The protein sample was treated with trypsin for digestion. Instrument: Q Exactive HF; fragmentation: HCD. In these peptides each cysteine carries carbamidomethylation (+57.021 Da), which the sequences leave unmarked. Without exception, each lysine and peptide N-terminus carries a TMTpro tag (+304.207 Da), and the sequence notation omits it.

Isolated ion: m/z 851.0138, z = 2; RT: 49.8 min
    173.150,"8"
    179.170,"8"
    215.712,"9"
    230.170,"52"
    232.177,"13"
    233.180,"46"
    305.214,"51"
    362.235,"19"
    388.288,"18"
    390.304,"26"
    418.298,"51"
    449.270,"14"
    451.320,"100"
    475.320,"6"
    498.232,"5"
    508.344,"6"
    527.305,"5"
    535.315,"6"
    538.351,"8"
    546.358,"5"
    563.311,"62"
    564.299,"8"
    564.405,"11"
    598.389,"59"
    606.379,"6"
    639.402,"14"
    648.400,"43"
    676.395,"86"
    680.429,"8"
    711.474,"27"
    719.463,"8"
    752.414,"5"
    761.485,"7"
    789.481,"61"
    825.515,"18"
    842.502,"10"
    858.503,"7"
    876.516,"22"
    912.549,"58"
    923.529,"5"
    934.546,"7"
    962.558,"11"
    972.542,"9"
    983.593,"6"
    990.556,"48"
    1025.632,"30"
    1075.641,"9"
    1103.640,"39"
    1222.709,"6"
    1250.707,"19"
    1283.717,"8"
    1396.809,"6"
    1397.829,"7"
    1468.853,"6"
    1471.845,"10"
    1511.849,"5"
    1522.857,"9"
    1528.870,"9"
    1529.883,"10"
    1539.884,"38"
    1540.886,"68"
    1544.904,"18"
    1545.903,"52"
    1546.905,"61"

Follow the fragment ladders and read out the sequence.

The neutral mass calculated from the precursor m/z 851.0138 and charge 2+ is 1700.013 Da.

y series from the C-terminal end, starting value H2O + H+ (19.018):
y1 451.320: +432.302 = K(+304.21)
y2 598.389: +147.069 = F
y3 711.474: +113.085 = L/I
y4 825.515: +114.041 = N
y5 912.549: +87.034 = S
y6 1025.632: +113.083 = L/I
Spacing between the final y ion and MH+: 675.39 = an unassigned stretch

b series, read from the N-terminus, beginning at a proton (1.007):
b1 362.235: +361.228 = G with the terminal +304.21
b2 449.270: +87.035 = S
b3 563.311: +114.041 = N
b4 676.395: +113.084 = L/I
b5 789.481: +113.086 = L/I
b6 876.516: +87.035 = S
b7 990.556: +114.040 = N
b8 1103.640: +113.084 = L/I
b9 1250.707: +147.067 = F
How far from the last b ion to MH+ minus water? 432.30 = K(+304.21)

The matching sequence is GSNIISNLFK, which has a calculated mass of 1700.012 Da. Caveat: nothing in these steps tells L from I.

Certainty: confident
Peak labels: 451.320 y1 | 598.389 y2 | 711.474 y3 | 825.515 y4 | 912.549 y5 | 1025.632 y6 | 362.235 b1 | 449.270 b2 | 563.311 b3 | 676.395 b4 | 789.481 b5 | 876.516 b6 | 990.556 b7 | 1103.640 b8 | 1250.707 b9 | 858.503 b6-H2O | 972.542 b7-H2O | 535.315 a3 | 648.400 a4 | 761.485 a5 | 962.558 a7 | 1075.641 a8 | 1222.709 a9 | 842.502 precursor-NH3++ | 305.214 whole tag